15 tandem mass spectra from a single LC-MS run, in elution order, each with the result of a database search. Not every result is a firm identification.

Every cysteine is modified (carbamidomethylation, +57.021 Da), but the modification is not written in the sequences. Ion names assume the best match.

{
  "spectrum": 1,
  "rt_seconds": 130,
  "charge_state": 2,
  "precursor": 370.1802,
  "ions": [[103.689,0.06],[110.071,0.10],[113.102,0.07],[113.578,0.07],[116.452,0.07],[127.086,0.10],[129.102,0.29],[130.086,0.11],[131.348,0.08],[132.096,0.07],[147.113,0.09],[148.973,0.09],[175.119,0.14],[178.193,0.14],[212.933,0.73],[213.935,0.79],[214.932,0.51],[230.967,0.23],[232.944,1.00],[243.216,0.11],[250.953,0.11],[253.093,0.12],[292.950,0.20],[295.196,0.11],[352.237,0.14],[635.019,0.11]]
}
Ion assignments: nothing assigned
Peptide: not identified

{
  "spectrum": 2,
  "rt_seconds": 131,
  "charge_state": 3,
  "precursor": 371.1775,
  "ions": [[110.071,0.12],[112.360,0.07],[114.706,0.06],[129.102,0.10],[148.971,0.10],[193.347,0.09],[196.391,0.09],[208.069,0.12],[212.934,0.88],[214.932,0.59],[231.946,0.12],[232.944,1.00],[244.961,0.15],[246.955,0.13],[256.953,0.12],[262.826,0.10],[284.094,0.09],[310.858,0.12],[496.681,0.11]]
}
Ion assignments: nothing assigned
Peptide: not identified

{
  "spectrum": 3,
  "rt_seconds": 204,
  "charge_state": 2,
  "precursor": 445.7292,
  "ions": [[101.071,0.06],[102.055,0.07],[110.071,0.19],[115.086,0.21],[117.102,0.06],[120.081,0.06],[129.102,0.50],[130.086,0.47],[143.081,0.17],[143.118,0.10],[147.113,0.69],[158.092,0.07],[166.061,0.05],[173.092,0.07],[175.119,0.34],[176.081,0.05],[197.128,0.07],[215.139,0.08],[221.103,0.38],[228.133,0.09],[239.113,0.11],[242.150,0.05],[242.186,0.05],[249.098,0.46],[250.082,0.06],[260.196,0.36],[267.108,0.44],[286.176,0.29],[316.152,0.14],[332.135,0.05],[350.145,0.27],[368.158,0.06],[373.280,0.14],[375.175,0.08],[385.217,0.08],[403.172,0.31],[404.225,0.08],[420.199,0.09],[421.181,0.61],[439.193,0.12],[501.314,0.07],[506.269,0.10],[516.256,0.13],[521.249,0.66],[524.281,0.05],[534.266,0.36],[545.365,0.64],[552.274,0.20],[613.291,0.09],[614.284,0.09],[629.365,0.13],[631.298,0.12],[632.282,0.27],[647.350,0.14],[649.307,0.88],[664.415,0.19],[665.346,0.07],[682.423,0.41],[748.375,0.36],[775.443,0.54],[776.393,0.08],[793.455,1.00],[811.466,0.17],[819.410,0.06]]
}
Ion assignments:
175.119	y1
420.199	y3
521.249	y4
649.307	y5
748.375	y6
819.410	y7
143.081	b2
242.150	b3
158.092	y1-NH3
403.172	y3-NH3
631.298	y5-H2O
632.282	y5-NH3
316.152	y5-H2O 2+
115.086	a2
101.071	immonium Q
Peptide: AAVQTNMR
Conf.: secure, 99%
Competing matches: none
Modified residues: none; Backbone bonds with an ion: 6 of 7; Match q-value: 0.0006

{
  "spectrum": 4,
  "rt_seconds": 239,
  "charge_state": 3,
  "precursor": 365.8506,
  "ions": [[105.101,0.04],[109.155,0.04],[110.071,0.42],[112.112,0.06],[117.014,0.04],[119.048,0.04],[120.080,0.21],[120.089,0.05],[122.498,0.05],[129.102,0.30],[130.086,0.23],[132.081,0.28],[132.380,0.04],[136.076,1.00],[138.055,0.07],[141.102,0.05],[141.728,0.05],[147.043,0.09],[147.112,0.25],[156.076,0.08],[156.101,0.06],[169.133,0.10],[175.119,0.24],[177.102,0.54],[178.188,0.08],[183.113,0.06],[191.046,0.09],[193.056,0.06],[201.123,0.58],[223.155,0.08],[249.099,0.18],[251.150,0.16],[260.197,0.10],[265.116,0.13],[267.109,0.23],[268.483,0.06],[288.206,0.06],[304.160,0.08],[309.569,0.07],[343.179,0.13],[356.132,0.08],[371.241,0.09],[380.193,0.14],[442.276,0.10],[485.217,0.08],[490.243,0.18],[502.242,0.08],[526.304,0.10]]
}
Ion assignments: nothing assigned
Peptide: none found

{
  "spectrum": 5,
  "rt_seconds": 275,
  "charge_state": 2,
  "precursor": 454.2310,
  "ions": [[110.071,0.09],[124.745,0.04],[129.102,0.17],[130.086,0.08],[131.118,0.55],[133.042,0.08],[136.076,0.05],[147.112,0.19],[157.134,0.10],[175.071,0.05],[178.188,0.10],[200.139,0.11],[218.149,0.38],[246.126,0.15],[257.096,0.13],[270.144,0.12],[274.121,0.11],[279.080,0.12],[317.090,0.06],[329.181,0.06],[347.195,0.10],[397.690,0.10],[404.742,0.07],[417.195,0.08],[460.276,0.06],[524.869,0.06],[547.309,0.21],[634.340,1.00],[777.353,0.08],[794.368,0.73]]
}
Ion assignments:
147.112	y1
218.149	y2
347.195	y3
460.276	y4
547.309	y5
634.340	y6
794.368	y7
397.690	y7 2+
274.121	b2
129.102	y1-H2O
130.086	y1-NH3
200.139	y2-H2O
329.181	y3-H2O
246.126	a2
175.071	internal SS
417.195	internal SSLE
133.042	immonium C(cam)
Peptide: LCSSLEAK
Conf.: secure, 99%
Competing matches: none
Modified residues: only the fixed ones; Backbone bonds with an ion: 7 of 7; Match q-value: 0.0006

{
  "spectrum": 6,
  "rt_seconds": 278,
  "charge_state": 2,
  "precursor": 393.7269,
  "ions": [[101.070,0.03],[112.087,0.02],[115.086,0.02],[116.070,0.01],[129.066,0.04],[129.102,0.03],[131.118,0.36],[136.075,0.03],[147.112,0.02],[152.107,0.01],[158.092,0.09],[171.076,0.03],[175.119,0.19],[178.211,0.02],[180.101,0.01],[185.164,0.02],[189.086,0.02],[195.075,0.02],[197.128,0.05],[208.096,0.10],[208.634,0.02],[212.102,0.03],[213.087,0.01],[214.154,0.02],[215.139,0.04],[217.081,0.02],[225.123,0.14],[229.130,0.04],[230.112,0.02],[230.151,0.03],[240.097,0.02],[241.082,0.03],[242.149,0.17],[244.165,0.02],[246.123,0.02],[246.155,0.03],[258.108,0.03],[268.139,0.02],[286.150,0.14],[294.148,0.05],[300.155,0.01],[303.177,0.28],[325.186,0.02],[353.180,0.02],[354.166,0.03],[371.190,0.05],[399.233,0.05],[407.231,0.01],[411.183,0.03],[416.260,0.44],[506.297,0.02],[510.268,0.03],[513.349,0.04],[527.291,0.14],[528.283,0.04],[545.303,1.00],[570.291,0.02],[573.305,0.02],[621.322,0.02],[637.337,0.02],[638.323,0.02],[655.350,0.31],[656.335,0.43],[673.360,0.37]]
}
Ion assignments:
175.119	y1
246.155	y2
303.177	y3
416.260	y4
208.634	y4 2+
545.303	y5
673.360	y6
242.149	b2
371.190	b3
158.092	y1-NH3
229.130	y2-NH3
286.150	y3-NH3
399.233	y4-NH3
527.291	y5-H2O
655.350	y6-H2O
656.335	y6-NH3
225.123	b2-NH3
353.180	b3-H2O
354.166	b3-NH3
214.154	a2
129.066	internal GA
230.112	internal QE-CO
240.097	internal QE-H2O
258.108	internal QE
300.155	internal ELG
101.070	immonium Q
112.087	immonium R-NH3
Peptide: LQELGAR
Conf.: secure, 98%
Competing matches: none
Modified residues: none; Backbone bonds with an ion: 6 of 6; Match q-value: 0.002

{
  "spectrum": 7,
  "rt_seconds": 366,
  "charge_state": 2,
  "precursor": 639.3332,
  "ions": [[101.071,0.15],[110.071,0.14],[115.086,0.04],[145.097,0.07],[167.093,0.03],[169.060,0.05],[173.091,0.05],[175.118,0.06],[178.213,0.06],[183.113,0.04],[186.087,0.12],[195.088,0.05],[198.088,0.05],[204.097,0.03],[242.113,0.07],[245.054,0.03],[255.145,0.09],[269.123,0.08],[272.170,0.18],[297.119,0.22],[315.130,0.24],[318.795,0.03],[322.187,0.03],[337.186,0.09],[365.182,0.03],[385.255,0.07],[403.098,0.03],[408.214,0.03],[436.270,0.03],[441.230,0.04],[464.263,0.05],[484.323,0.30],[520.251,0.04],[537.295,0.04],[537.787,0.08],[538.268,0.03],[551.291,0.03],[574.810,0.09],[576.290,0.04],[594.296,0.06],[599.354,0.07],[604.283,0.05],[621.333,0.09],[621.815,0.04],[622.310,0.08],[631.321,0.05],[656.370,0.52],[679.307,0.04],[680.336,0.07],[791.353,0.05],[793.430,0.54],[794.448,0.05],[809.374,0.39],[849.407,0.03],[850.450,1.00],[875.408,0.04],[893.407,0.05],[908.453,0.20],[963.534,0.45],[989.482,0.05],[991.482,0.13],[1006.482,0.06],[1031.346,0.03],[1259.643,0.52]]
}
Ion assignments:
175.118	y1
272.170	y2
385.255	y3
484.323	y4
599.354	y5
656.370	y6
793.430	y7
850.450	y8
963.534	y9
574.810	y11 2+
315.130	b3
679.307	b7
893.407	b9
255.145	y2-NH3
537.295	y10-H2O 2+
537.787	y10-NH3 2+
169.060	b2-H2O
297.119	b3-H2O
604.283	b6-H2O
167.093	internal GH-CO
186.087	internal GQ
195.088	internal GH
101.071	immonium Q
110.071	immonium H
Peptide: EGQLGHGDVLPR
Conf.: secure, 99%
Competing matches: none
Modified residues: none; Backbone bonds with an ion: 10 of 11; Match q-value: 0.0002

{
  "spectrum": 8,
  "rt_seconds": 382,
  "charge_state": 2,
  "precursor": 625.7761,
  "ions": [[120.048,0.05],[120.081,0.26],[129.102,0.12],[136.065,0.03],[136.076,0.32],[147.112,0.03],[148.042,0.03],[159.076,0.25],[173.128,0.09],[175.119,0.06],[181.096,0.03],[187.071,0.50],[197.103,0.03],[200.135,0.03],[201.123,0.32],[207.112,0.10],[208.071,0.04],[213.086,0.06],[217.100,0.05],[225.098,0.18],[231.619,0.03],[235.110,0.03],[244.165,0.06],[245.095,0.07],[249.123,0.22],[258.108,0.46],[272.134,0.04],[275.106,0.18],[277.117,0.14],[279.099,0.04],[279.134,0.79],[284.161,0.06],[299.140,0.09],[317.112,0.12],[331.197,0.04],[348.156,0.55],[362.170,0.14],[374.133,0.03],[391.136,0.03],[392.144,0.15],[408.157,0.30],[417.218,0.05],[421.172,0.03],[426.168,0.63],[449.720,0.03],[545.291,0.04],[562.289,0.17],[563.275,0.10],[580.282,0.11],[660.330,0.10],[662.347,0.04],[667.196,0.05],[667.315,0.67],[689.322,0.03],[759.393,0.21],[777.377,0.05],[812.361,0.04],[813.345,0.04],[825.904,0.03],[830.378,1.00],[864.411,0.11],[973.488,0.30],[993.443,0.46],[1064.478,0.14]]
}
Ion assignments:
175.119	y1
417.218	y3
580.282	y4
667.315	y5
830.378	y6
993.443	y7
1064.478	y8
187.071	b2
258.108	b3
421.172	b4
272.134	y2-NH3
812.361	y6-H2O
813.345	y6-NH3
159.076	a2
136.076	immonium Y
Peptide: DAAYYSYQNR
Conf.: secure, 99%
Competing matches: none
Modified residues: none; Backbone bonds with an ion: 7 of 9; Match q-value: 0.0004

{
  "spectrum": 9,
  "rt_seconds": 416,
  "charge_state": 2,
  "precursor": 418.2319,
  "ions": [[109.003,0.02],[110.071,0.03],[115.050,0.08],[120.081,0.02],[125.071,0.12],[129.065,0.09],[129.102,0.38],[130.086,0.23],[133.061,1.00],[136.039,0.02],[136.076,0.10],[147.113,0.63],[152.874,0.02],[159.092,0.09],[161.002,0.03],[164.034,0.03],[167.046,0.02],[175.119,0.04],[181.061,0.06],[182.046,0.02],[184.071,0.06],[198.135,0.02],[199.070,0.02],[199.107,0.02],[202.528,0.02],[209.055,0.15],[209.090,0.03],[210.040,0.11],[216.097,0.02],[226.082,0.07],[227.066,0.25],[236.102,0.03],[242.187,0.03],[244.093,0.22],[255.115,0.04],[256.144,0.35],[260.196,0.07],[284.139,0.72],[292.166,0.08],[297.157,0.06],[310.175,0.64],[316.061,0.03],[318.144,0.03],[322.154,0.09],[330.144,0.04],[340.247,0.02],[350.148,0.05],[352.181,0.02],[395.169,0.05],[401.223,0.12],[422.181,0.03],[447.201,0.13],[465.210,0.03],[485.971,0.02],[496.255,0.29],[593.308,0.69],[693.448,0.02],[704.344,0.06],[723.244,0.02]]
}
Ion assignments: nothing assigned
Peptide: not identified

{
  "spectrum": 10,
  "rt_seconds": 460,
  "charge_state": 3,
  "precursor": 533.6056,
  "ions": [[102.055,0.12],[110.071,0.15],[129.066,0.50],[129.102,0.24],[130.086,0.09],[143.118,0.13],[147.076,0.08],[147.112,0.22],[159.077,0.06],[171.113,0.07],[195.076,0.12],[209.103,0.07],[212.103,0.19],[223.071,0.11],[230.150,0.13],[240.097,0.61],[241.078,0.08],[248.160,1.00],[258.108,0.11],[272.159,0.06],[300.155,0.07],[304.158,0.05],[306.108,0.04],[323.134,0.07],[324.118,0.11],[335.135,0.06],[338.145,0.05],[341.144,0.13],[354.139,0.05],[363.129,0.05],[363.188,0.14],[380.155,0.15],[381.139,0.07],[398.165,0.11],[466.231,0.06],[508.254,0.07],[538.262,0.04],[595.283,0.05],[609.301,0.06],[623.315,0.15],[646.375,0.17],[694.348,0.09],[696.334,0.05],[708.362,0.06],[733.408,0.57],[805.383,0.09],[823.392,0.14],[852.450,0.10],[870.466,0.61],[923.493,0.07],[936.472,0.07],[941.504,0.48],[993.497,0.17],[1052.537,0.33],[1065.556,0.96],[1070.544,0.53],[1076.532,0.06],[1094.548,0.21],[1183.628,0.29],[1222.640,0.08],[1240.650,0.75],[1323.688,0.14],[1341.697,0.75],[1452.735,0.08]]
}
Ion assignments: nothing assigned
Peptide: no reliable match

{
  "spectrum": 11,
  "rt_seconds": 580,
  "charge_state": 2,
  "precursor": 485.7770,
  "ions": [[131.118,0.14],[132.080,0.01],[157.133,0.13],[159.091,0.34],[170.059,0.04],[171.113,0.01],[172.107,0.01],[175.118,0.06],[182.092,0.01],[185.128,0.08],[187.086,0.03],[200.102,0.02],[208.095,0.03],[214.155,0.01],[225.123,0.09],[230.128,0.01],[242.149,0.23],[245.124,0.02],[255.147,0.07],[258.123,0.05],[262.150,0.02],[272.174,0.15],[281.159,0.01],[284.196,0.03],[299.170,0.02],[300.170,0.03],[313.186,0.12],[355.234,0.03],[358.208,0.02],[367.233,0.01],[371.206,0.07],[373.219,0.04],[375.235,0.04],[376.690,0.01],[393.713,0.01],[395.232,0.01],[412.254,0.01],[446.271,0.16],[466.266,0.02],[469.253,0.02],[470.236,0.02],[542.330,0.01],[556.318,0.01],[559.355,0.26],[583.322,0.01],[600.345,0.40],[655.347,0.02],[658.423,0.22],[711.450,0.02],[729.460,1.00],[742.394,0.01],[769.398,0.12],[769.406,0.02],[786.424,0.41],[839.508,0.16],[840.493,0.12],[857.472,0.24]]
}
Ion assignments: nothing assigned
Peptide: not identified

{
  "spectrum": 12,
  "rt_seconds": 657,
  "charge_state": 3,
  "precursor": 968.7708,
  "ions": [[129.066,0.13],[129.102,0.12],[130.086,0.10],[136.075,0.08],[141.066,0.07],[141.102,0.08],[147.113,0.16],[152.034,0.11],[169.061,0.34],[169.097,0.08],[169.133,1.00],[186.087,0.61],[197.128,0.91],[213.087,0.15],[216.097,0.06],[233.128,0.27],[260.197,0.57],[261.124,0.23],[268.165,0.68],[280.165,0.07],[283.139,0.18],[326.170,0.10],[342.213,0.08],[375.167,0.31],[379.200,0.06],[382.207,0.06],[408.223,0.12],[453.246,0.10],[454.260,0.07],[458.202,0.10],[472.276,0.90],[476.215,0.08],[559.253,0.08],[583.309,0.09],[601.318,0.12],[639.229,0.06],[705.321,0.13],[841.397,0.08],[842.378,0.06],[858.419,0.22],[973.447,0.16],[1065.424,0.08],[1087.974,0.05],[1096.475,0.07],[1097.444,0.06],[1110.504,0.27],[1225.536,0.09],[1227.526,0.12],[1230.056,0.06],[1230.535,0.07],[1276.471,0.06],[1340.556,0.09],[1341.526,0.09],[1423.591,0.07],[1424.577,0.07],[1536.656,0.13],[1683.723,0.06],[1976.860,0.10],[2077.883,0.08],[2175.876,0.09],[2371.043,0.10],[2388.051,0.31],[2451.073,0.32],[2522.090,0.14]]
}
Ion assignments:
147.113	y1
260.197	y2
472.276	y4
601.318	y5
858.419	y7
973.447	y8
1110.504	y9
1225.536	y10
1340.556	y11
1976.860	y16
2077.883	y17
1096.475	y18 2+
186.087	b2
283.139	b3
382.207	b4
453.246	b5
1087.974	b19 2+
129.102	y1-H2O
130.086	y1-NH3
583.309	y5-H2O
841.397	y7-NH3
1423.591	y12-CH4SO
2388.051	y20-CH4SO
169.061	b2-NH3
268.165	internal PVA
326.170	internal PDL
375.167	internal PYN
476.215	internal PYNT
705.321	internal PYNTTQ
136.075	immonium Y
Peptide: GQPVAPYNTTQFLM[+15.9949]DDHDQEEPDLK
Conf.: secure, 99%
Competing matches: none
Modified residues: oxidation on M14; Backbone bonds with an ion: 17 of 24; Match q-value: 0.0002

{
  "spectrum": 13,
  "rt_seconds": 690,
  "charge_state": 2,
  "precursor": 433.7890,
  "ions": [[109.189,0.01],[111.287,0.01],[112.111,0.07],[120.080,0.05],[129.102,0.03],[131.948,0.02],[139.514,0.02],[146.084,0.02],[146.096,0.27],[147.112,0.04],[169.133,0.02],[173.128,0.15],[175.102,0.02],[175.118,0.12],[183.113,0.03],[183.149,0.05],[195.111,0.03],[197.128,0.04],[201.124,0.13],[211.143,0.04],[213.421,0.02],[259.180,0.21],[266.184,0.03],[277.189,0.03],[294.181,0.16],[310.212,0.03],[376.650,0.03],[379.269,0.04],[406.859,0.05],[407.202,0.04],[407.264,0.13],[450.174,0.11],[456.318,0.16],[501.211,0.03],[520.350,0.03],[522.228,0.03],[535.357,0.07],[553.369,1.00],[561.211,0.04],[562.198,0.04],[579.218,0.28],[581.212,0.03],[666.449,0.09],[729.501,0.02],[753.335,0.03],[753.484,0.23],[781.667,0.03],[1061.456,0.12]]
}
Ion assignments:
147.112	y1
456.318	y4
553.369	y5
277.189	y5 2+
666.449	y6
753.484	y7
201.124	b2
129.102	y1-H2O
183.113	b2-H2O
173.128	a2
169.133	internal PV-CO
183.149	internal LP-CO
195.111	internal PP
197.128	internal PV
211.143	internal LP
294.181	internal PPV
310.212	internal PVL
407.264	internal LPPV
Peptide: ISLPPVLK
Conf.: probable, 85%
Competing matches: none
Modified residues: none; Backbone bonds with an ion: 5 of 7; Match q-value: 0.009

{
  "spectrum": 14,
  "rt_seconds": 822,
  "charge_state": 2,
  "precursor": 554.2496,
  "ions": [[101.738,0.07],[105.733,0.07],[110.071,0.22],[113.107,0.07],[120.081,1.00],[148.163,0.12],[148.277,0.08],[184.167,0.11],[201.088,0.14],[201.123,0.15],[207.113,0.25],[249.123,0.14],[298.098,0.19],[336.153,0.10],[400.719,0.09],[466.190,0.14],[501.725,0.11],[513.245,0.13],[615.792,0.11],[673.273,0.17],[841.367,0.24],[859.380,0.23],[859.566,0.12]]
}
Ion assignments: nothing assigned
Peptide: unidentified

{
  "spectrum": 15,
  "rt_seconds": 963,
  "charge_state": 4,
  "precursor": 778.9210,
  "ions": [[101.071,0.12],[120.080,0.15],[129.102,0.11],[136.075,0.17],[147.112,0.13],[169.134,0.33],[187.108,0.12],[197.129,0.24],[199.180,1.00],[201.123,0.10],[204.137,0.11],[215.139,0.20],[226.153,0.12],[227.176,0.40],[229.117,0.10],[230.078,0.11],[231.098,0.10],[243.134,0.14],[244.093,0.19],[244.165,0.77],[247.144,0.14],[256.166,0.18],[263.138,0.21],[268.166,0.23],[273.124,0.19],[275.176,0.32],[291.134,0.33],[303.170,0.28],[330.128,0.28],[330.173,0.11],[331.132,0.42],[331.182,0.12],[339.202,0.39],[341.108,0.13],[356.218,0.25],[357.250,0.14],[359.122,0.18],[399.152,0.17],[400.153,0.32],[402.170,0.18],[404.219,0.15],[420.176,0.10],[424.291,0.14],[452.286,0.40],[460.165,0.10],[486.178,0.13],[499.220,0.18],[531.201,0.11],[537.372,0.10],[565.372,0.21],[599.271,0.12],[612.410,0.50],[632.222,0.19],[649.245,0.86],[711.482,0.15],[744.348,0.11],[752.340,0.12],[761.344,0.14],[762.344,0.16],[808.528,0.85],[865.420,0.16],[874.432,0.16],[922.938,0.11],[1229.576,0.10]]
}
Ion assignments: nothing assigned
Peptide: unassigned

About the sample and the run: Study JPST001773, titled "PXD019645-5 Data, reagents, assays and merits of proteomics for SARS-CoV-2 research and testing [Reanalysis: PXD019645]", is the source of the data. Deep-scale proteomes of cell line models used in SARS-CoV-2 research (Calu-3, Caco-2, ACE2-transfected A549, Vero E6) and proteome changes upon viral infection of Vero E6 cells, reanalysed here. Digestion was done with trypsin. Instrument = Orbitrap Fusion Lumos.